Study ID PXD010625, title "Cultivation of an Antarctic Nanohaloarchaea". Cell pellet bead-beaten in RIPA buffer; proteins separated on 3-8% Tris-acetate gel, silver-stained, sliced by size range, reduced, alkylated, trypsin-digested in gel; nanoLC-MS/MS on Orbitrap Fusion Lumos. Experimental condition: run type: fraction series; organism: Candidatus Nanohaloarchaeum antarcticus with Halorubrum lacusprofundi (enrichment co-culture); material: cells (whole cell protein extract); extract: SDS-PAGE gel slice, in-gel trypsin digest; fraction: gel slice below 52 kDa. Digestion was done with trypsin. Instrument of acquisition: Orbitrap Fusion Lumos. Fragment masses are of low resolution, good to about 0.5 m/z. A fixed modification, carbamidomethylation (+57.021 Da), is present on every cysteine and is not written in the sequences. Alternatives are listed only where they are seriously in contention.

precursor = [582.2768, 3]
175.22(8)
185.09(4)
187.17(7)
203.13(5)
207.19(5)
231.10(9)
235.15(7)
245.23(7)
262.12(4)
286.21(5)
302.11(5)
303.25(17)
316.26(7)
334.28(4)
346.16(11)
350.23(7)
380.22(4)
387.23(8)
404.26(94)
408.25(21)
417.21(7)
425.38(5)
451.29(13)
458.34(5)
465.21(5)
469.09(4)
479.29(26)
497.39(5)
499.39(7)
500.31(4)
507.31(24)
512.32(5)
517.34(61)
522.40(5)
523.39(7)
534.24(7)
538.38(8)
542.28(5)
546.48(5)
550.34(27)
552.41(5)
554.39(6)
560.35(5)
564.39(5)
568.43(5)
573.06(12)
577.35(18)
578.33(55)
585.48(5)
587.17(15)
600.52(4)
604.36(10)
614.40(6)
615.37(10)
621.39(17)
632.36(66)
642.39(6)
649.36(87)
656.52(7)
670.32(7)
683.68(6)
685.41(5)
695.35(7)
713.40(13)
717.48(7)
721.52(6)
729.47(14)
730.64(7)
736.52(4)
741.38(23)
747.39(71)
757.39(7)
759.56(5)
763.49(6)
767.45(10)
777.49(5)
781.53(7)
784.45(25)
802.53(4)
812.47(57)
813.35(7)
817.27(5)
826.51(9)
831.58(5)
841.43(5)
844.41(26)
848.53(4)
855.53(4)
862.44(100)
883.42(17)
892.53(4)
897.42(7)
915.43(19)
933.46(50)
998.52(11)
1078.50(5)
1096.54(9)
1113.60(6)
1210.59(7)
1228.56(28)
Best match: APFYVAYADDDLTQR
Estimated probability: 0.99
Could also be: none
Modifications: none
Formula: C79H113N19O26
Monoisotopic mass: 1743.8104 Da
Matched intensity: 64%
Bonds covered: 12 of 14
Order taken from the database: A1-F3
Ions assigned: 175.22 is y1, 303.25 is y2, 404.26 is y3, 517.34 is y4, 632.36 is y5, 747.39 is y6, 862.44 is y7, 933.46 is y8, 1096.54 is y9, 316.26 is b3, 479.29 is b4, 578.33 is b5, 649.36 is b6, 812.47 is b7, 883.42 is b8, 998.52 is b9, 1113.60 is b10, 1228.56 is b11, 286.21 is y2-NH3, 387.23 is y3-NH3, 614.40 is y5-H2O, 729.47 is y6-H2O, 844.41 is y7-H2O, 915.43 is y8-H2O, 560.35 is b5-H2O, 1210.59 is b11-H2O, 451.29 is a4, 550.34 is a5, 621.39 is a6, 730.64 is y6-H2O M+1, 813.35 is b7 M+1